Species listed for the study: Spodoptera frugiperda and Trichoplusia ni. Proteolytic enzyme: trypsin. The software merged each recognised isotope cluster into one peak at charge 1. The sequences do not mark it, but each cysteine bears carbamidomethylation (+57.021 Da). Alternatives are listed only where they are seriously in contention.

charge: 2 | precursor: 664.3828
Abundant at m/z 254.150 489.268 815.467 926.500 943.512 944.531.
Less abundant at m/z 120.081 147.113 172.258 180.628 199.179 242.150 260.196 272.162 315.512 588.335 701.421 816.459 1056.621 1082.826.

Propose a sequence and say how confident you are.
ASLLQNLVNDLK (prob. 99%)

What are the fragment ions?
- 147.113: y1
- 260.196: y2
- 489.268: y4
- 588.335: y5
- 701.421: y6
- 815.467: y7
- 943.512: y8
- 1056.621: y9
- 272.162: b3
- 926.500: y8-NH3
- 254.150: b3-H2O
- 242.150: internal LQ